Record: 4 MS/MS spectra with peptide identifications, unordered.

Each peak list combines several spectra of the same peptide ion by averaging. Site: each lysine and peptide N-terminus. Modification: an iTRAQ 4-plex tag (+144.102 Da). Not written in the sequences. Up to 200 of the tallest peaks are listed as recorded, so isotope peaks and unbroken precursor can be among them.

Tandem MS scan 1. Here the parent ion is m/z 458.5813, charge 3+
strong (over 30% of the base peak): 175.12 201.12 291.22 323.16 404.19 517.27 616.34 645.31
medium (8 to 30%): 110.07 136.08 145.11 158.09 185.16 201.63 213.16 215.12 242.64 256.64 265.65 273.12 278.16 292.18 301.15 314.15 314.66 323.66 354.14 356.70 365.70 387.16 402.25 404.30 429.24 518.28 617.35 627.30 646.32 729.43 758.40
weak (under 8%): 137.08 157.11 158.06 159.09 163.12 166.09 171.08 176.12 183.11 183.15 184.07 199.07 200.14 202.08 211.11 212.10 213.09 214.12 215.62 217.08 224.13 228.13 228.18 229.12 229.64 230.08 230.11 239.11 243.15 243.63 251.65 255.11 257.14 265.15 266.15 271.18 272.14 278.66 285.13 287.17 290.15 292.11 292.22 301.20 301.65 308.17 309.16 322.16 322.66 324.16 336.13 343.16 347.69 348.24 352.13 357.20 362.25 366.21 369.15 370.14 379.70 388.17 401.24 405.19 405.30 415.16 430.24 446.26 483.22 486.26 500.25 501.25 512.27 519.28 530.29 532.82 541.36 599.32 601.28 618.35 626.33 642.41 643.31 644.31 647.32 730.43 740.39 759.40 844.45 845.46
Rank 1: FHTDIVLNDR (confidence 99%)
Monoisotopic mass: 1372.7221 Da
Identified fragments:
| m/z | ion |
|---|---|
| 517.27 | y4 |
| 323.16 | b4²⁺ |
| 645.31 | b4 |
| 175.12 | y1 |
| 616.34 | y5 |
| 201.12 | internal DI-CO |
| 404.19 | y3 |
| 314.15 | b4-H2O²⁺ |
| 110.07 | immonium H |
| 145.11 | cleaved tag |
| 323.66 | b4²⁺+i |
| 518.28 | y4+i |
| 215.12 | b2²⁺ |
| 646.32 | b4+i |
| 256.64 | b3-H2O²⁺ |
| 617.35 | y5+i |
| 429.24 | b2 |
| 387.16 | y3-NH3 |
| 729.43 | y6 |
| 185.16 | internal IV-CO |
| 158.09 | y1-NH3 |
| 627.30 | b4-H2O |
| 758.40 | b5 |
| 265.65 | b3²⁺ |
| 273.12 | y2-NH3 |
| 314.66 | b4-H2O²⁺+i |
| 292.18 | b1 |
| 356.70 | y6-NH3²⁺ |
| 213.16 | internal IV |
| 354.14 | internal HTD |
| 500.25 | y4-NH3 |
| 379.70 | b5²⁺ |
| 844.45 | y7 |
| 730.43 | y6+i |
| 290.15 | y2 |
| 257.14 | b3-H2O²⁺+i |
| 324.16 | b4²⁺+2i |
| 230.08 | internal ND |
| 405.19 | y3+i |
| 217.08 | internal TD |
| 215.62 | b2²⁺+i |
| 759.40 | b5+i |
| 228.13 | internal LN |
| 200.14 | internal LN-CO |
| 401.24 | a2 |
| 430.24 | b2+i |
| 512.27 | b3-H2O |
| 176.12 | y1+i |
| 647.32 | b4+2i |
| 519.28 | y4+2i |
| 239.11 | internal HT |
| 266.15 | b3²⁺+i |
| 336.13 | internal HTD-H2O |
| 357.20 | y6-NH3²⁺+i |
| 229.12 | internal DI |
| 740.39 | b5-H2O |
| 343.16 | internal LND |
| 599.32 | y5-NH3 |
| 618.35 | y5+2i |
| 845.46 | y7+i |
| 388.17 | y3-NH3+i |
| 530.29 | b3 |
| 501.25 | y4-NH3+i |
| 202.08 | internal ND-CO |
| 272.14 | y2-H2O |
| 157.11 | y1-H2O |
| 199.07 | internal TD-H2O |

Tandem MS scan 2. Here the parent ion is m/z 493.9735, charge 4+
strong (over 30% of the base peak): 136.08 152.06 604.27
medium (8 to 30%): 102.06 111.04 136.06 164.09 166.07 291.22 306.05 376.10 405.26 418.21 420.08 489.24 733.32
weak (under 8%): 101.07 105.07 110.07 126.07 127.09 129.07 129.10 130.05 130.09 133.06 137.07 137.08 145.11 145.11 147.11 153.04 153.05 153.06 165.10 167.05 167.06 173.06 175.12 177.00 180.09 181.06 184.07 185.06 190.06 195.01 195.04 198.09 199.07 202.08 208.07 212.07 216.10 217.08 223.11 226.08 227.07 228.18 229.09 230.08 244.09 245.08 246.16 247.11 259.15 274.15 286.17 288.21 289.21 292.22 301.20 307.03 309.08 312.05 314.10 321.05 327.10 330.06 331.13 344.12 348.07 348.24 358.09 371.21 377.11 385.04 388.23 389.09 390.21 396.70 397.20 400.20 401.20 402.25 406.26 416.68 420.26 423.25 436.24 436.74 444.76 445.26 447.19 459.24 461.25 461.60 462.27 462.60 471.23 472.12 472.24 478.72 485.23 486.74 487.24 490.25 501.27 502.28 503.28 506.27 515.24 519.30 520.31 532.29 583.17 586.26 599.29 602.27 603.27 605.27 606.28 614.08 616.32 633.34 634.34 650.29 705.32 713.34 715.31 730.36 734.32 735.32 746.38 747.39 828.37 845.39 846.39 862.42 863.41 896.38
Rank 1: EGSADEYSQDNNNNK (confidence 99%)
Monoisotopic mass: 1971.8650 Da
Identified fragments:
| m/z | ion |
|---|---|
| 136.08 | immonium Y |
| 604.27 | b5 |
| 291.22 | y1 |
| 733.32 | b6 |
| 405.26 | y2 |
| 489.24 | b4 |
| 418.21 | b3 |
| 102.06 | immonium E |
| 605.27 | b5+i |
| 400.20 | b3-H2O |
| 388.23 | y2-NH3 |
| 145.11 | cleaved tag |
| 734.32 | b6+i |
| 216.10 | internal GSA |
| 519.30 | y3 |
| 471.23 | b4-H2O |
| 705.32 | a6 |
| 502.28 | y3-NH3 |
| 137.08 | immonium Y+i |
| 845.39 | y6-NH3 |
| 274.15 | b1 |
| 101.07 | immonium Q |
| 862.42 | y6 |
| 461.25 | a4 |
| 292.22 | y1+i |
| 406.26 | y2+i |
| 606.28 | b5+2i |
| 896.38 | b7 |
| 735.32 | b6+2i |
| 633.34 | y4 |
| 747.39 | y5 |
| 246.16 | a1 |
| 487.24 | y7-H2O²⁺+i |
| 486.74 | y7-H2O²⁺ |
| 730.36 | y5-NH3 |
| 715.31 | b6-H2O |
| 586.26 | b5-H2O |
| 503.28 | y3-NH3+i |
| 331.13 | internal SQD |
| 634.34 | y4+i |
| 520.31 | y3+i |
| 472.24 | b4-H2O+i |
| 344.12 | internal DNN |
| 846.39 | y6-NH3+i |
| 401.20 | b3-H2O+i |
| 616.32 | y4-NH3 |
| 863.41 | y6+i |
| 198.09 | internal GSA-H2O |
| 390.21 | a3 |
| 490.25 | b4+i |

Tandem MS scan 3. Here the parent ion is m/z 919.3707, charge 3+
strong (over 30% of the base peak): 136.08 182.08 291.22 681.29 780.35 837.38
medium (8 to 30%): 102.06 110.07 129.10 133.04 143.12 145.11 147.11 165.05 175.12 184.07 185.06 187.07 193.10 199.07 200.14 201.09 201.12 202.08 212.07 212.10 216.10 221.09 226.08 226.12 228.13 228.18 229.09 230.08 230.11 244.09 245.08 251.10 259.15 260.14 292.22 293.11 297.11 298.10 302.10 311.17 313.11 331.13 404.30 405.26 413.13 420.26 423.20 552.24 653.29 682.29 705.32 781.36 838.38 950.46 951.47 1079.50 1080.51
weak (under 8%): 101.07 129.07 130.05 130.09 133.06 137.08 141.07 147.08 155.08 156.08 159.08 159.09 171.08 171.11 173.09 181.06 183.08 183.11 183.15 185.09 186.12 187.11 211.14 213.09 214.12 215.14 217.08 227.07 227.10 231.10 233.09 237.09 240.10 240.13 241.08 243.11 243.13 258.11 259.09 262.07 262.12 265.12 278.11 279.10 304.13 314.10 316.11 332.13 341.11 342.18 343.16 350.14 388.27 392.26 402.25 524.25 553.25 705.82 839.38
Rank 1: DYEEVGIESNEAEGEDEGYEADY (confidence 90%)
Monoisotopic mass: 2755.0902 Da
Identified fragments:
| m/z | ion |
|---|---|
| 136.08 | immonium Y |
| 837.38 | b6 |
| 681.29 | b4 |
| 780.35 | b5 |
| 182.08 | y1 |
| 552.24 | b3 |
| 838.38 | b6+i |
| 950.46 | b7 |
| 297.11 | y2 |
| 145.11 | cleaved tag |
| 102.06 | immonium E |
| 682.29 | b4+i |
| 1079.50 | b8 |
| 302.10 | internal GED |
| 781.36 | b5+i |
| 260.14 | b1 |
| 298.10 | internal EGE-H2O |
| 951.47 | b7+i |
| 331.13 | internal ESN |
| 313.11 | internal ESN-H2O |
| 653.29 | a4 |
| 423.20 | b2 |
| 1080.51 | b8+i |
| 350.14 | y3-H2O |
| 316.11 | internal EGE |
| 137.08 | immonium Y+i |
| 839.38 | b6+2i |
| 553.25 | b3+i |
| 524.25 | a3 |
| 279.10 | y2-H2O |
| 240.10 | internal AEG-H2O |
| 332.13 | internal ESN+i |
| 258.11 | internal AEG |

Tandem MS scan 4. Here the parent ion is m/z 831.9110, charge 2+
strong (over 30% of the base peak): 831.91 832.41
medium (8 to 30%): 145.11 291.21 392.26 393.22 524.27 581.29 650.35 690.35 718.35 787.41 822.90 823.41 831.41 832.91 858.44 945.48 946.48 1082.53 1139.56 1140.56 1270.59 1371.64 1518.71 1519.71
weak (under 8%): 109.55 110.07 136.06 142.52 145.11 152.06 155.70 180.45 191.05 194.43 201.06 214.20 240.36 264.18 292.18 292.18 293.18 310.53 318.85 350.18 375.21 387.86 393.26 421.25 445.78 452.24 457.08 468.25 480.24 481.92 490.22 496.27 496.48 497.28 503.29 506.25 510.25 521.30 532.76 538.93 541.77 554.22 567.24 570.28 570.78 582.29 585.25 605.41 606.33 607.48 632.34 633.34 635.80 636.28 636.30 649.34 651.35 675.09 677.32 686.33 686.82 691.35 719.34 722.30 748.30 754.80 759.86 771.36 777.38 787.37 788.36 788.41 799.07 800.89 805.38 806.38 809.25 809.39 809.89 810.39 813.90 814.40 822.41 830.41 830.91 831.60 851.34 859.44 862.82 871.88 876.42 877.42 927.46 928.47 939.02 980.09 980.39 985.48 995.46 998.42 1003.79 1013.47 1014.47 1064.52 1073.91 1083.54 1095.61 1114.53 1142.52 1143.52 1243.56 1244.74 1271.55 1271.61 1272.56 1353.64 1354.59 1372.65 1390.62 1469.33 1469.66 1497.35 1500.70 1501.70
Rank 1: FTMGHSAHEETK (confidence 99%)
Monoisotopic mass: 1661.8075 Da
Identified fragments:
| m/z | ion |
|---|---|
| 831.91 | parent²⁺ |
| 832.41 | parent²⁺+i |
| 945.48 | y7 |
| 787.41 | y5 |
| 1139.56 | y9 |
| 822.90 | parent-H2O²⁺ |
| 581.29 | b4 |
| 858.44 | y6 |
| 823.41 | parent-H2O²⁺+i |
| 145.11 | cleaved tag |
| 650.35 | y4 |
| 392.26 | y2 |
| 690.35 | a5 |
| 718.35 | b5 |
| 1082.53 | y8 |
| 946.48 | y7+i |
| 1371.64 | y11 |
| 1270.59 | y10 |
| 291.21 | y1 |
| 1140.56 | y9+i |
| 524.27 | b3 |
| 393.22 | b2 |
| 832.91 | parent²⁺+2i |
| 521.30 | y3 |
| 1013.47 | b8 |
| 805.38 | b6 |
| 1083.54 | y8+i |
| 1372.65 | y11+i |
| 292.18 | b1 |
| 1142.52 | b9 |
| 503.29 | y3-H2O |
| 788.41 | y5+i |
| 859.44 | y6+i |
| 787.37 | b6-H2O |
| 876.42 | b7 |
| 570.28 | y9²⁺ |
| 1271.55 | b10 |
| 686.33 | y11²⁺ |
| 691.35 | a5+i |
| 927.46 | y7-H2O |
| 651.35 | y4+i |
| 1271.61 | y10+i |
| 541.77 | y8²⁺ |
| 110.07 | immonium H |
| 582.29 | b4+i |
| 985.48 | a8 |
| 1114.53 | a9 |
| 264.18 | a1 |
| 806.38 | b6+i |
| 635.80 | y10²⁺ |
| 496.27 | a3 |
| 677.32 | y11-H2O²⁺ |
| 1143.52 | b9+i |
| 393.26 | y2+i |
| 1243.56 | a10 |
| 777.38 | a6 |
| 632.34 | y4-H2O |
| 995.46 | b8-H2O |
| 375.21 | b2-H2O |
| 636.28 | b10²⁺ |
| 719.34 | b5+i |
| 1353.64 | y11-H2O |
| 1014.47 | b8+i |
| 1354.59 | b11-H2O |
| 686.82 | y11²⁺+i |
| 1272.56 | b10+i |
| 1064.52 | y8-H2O |
| 928.47 | y7-H2O+i |
| 293.18 | b1+i |
| 788.36 | b6-H2O+i |
| 532.76 | y8-H2O²⁺ |
| 636.30 | y10²⁺+i |
| 877.42 | b7+i |
| 506.25 | b3-H2O |
| 570.78 | y9²⁺+i |
| 497.28 | a3+i |
| 633.34 | y4-H2O+i |

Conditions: The sample under study is from Plasmodium falciparum. The method of fragmentation was HCD.